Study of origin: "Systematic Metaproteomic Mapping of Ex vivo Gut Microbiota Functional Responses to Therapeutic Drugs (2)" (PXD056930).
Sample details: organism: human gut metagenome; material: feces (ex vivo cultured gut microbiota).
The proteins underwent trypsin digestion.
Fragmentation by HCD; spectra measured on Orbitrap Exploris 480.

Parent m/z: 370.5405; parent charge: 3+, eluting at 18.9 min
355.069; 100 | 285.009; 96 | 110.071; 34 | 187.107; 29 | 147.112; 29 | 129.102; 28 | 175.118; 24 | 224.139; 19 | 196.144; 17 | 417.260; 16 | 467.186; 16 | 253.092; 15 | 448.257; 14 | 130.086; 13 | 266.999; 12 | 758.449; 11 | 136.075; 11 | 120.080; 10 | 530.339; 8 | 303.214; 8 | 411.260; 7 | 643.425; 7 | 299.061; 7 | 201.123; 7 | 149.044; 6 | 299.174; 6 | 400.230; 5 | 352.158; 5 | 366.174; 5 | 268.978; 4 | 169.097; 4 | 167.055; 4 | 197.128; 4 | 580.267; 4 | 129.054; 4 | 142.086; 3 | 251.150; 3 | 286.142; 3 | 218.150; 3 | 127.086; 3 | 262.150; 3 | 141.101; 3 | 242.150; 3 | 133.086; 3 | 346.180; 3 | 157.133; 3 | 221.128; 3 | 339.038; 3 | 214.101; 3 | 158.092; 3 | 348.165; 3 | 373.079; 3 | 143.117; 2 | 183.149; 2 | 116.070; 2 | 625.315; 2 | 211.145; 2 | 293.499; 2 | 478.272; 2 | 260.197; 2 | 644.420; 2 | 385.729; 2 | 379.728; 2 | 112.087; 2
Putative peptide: DVHDILNKR (prob. 99%)
Modified residues: none
Calculated monoisotopic mass: 1108.5989 Da
Precursor error: +0.7 ppm
Matched intensity: 30%
Bonds covered: 7 of 8
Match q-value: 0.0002
Peak identities: 110.071: imm. H; 112.087: imm. R-NH3; 158.092: y1-NH3+; 175.118: y1+; 187.107: a2+; 299.174: y7+++; 303.214: y2+; 352.158: b3+; 366.174: internal HDI; 379.728: y6++; 400.230: y3-NH3+; 417.260: y3+; 448.257: y7++; 467.186: b4+; 530.339: y4+; 580.267: b5+; 643.425: y5+; 758.449: y6+